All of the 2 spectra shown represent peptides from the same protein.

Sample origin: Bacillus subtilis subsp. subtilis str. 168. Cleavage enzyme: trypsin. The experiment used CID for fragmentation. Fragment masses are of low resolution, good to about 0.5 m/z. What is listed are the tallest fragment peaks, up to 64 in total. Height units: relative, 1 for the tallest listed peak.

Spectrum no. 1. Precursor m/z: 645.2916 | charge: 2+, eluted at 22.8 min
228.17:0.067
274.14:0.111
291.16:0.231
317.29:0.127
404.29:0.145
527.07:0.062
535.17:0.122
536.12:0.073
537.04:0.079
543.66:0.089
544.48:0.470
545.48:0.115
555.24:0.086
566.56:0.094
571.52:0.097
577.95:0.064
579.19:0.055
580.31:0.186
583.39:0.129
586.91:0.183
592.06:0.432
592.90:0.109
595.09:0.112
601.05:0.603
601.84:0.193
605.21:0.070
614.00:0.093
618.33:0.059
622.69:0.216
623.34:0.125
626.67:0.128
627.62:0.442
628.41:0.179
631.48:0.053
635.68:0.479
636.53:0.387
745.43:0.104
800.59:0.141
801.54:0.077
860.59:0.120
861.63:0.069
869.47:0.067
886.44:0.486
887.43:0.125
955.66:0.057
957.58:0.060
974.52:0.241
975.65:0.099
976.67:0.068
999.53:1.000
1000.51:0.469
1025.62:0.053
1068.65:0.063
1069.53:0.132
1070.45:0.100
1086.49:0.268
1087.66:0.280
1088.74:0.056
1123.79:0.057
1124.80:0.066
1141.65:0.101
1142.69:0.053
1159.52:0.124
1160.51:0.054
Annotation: b9 = 999.53, b11^2+ = 601.05, b8 = 886.44, b9 M+1 = 1000.51, b10 = 1086.49, y3 = 291.16, y4 = 404.29, b10-17 = 1069.53, b8 M+1 = 887.43, b5 = 535.17, y3-17 = 274.14, b10-17 M+1 = 1070.45, b10-18 = 1068.65, y6 = 618.33
Assignment: YDAANHDVISNA [high, 99%]

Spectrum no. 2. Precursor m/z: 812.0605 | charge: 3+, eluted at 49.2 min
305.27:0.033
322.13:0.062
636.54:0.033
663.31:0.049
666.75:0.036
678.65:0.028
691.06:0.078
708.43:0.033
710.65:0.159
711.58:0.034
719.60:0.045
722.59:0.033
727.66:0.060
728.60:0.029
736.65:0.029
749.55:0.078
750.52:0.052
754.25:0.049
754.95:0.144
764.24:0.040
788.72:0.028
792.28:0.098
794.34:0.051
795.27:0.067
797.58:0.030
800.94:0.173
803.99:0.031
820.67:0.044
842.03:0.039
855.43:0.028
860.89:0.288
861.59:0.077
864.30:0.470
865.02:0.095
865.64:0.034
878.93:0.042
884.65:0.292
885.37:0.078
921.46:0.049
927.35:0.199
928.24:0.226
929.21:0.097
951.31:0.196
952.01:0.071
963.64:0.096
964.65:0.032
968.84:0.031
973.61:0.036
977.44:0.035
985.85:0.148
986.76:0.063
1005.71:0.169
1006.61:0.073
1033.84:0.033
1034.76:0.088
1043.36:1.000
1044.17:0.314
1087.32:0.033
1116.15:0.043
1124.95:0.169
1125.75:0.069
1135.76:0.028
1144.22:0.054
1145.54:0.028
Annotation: y19^2+ = 1043.36, y16^2+ or y8 = 864.30, y20^2+ = 1124.95, y13^2+ = 710.65, y18^2+ = 985.85, y14^2+ = 792.28, y9 = 963.64, y7 = 749.55, b6 = 795.27, a2 = 322.13, y15^2+ = 820.67, b5 = 708.43, y6 = 636.54, y9 M+1 = 964.65
Assignment: WYDNESGYSNRVVDLAAYIAK [high, 99%]

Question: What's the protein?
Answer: Glyceraldehyde-3-phosphate dehydrogenase 1 (gapA, P09124).

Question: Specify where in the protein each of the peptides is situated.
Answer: YDAANHDVISNA (139-150), WYDNESGYSNRVVDLAAYIAK (312-332).

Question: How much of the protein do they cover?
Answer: Covered: 33 of 335 residues = 10%.